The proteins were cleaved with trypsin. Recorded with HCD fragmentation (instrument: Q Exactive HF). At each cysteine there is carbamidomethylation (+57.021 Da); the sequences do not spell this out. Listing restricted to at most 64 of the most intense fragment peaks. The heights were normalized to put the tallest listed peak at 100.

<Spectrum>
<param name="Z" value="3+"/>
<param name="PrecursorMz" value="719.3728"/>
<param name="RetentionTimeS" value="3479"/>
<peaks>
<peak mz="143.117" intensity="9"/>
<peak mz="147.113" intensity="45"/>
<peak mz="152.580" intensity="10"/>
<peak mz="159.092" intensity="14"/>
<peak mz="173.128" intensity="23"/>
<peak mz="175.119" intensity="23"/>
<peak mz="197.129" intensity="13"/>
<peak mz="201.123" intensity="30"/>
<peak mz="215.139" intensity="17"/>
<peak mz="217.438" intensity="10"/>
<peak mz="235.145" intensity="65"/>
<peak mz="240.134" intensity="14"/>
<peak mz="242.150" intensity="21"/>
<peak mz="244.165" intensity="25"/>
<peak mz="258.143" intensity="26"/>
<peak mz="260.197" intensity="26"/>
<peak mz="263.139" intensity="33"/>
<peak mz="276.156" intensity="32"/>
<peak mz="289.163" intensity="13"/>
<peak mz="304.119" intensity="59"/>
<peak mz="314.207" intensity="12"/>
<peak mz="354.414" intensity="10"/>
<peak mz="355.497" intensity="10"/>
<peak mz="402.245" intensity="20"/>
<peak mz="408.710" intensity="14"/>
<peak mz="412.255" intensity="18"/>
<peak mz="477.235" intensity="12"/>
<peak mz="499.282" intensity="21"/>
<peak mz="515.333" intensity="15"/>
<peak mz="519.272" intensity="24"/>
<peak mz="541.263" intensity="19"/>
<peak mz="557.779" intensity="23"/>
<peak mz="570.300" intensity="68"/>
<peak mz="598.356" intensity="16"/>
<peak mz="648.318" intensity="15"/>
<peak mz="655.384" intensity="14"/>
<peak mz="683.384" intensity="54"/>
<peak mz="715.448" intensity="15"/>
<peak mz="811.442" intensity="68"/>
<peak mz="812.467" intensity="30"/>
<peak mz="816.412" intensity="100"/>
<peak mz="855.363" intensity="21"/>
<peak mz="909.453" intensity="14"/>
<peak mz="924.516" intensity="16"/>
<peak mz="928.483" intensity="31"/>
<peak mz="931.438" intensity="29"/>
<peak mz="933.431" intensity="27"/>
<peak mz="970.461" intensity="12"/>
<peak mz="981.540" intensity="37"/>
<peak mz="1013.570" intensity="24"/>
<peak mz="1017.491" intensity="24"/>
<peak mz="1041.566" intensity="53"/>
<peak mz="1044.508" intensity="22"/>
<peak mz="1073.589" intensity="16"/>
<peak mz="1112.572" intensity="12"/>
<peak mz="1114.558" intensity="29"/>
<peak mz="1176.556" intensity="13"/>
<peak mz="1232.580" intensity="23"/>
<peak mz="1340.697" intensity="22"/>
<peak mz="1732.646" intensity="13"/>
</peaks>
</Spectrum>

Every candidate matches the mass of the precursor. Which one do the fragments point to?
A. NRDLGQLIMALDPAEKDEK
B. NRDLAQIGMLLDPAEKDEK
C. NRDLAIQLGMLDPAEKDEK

C.

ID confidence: 99%
Peak identities: 147.113 y1, 258.143 y2-H2O, 276.156 y2, 408.710 y7 2+, 412.255 internal IQLG, 519.272 y4, 541.263 internal PAEKD, 570.300 b5, 648.318 y5, 655.384 a6, 683.384 b6, 811.442 b7, 816.412 y7, 924.516 b8, 931.438 y8, 981.540 b9, 1044.508 y9, 1112.572 b10, 1232.580 y11, 1340.697 b12